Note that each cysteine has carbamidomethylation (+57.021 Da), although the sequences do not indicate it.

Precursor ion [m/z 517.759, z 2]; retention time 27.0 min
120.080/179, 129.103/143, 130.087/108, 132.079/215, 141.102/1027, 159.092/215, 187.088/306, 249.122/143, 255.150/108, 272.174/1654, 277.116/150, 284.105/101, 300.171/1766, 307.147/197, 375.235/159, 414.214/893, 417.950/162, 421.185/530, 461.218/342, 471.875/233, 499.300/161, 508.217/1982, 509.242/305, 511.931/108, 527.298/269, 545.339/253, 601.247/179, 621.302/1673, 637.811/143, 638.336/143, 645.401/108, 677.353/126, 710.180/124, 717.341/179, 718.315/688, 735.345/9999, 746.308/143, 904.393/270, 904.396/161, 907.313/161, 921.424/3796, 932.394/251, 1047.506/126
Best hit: IWNLSNCK, 0.99
PTMs: only the fixed ones | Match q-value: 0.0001 | Measured neutral mass: 1033.503 Da | Order not fixed by the main ion series: C7-K8
Fragment matches: {"y2 +CK": 307.147, "y3 +N": 421.185, "y4 +S": 508.217, "y5 +L": 621.302, "y6 +N": 735.345, "y7 +W": 921.424, "y7^2": 461.218, "b2 +IW": 300.171, "b3 +N": 414.214, "b4 +L": 527.298, "y1-H2O": 129.103, "y1-NH3": 130.087, "y6-H2O": 717.341, "y6-NH3": 718.315, "y7-NH3": 904.396, "a2": 272.174, "a4": 499.300, "prec-NH3^2": 509.242, "immonium W": 159.092}

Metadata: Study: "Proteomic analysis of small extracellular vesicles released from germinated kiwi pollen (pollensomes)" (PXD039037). This one is from Actinidia chinensis. EVs pelleted by ultracentrifugation (100000 g) from germination medium, lysed in RIPA, S-trap trypsin digestion, RP-HPLC (C18 microflow) on TripleTOF 6600+, data-dependent acquisition (Top 30). The sample: material: extracellular vesicles from pollen; treatment: germinated pollen; medium: germination medium (10% sucrose, boric acid, calcium nitrate). The digesting enzyme was trypsin. Data acquired on TripleTOF 6600.